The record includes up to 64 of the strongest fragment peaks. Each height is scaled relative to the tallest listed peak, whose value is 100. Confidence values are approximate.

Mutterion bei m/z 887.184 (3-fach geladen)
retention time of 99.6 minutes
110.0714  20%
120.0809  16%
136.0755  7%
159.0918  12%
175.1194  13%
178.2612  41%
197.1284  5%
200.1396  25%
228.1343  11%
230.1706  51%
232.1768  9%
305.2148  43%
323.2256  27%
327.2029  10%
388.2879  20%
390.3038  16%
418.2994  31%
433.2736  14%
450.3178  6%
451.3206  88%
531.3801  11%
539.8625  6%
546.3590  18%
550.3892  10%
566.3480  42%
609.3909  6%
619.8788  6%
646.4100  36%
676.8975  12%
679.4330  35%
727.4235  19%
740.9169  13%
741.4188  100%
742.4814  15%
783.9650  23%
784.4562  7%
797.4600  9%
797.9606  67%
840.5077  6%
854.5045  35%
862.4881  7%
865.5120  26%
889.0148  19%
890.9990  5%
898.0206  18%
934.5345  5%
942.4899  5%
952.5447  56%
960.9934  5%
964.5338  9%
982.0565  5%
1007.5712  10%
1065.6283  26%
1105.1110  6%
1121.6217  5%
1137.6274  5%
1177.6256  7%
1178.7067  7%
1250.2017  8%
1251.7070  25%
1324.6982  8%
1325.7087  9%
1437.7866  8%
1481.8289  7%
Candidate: [TMTpro]-ILDK[TMTpro]C[Carbamidomethyl]NEIISWLDK[TMTpro] [confident]
Modified residues: a TMTpro tag on the N-terminus, a TMTpro tag on K4, carbamidomethylation on C5 and a TMTpro tag on K14
Calculated monoisotopic mass: 2658.5236 Da
From protein: Heat shock cognate 71 kDa protein (Hspa8, P63017)
Protein's organism: Mus musculus
Measured neutral mass: 2658.530 Da
Order not fixed by the main ion series: none
Fragment ions:
- immonium W, 159.09
- tag ion, 305.21
- a1, 390.30
- b1, 418.30
- y1, 451.32
- b2, 531.38
- b4^2, 539.86
- y2, 566.35
- b5^2, 619.88
- b3, 646.41
- b6^2, 676.90
- y3, 679.43
- b7^2, 741.42
- b8^2, 797.96
- b9^2, 854.50
- y4, 865.51
- b10-H2O^2, 889.01
- b10^2, 898.02
- y5-H2O, 934.53
- y5, 952.54
- b11-H2O^2, 982.06
- y11^2, 1007.57
- y6, 1065.63
- b13^2, 1105.11
- y13^2, 1121.62
- y7, 1178.71
- b7, 1481.83

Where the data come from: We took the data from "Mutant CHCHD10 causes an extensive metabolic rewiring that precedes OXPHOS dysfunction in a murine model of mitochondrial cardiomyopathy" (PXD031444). Source organism: Mus musculus. Experimental condition: material: heart. The sample was digested using trypsin. Which instrument and fragmentation? Orbitrap Fusion Lumos and HCD.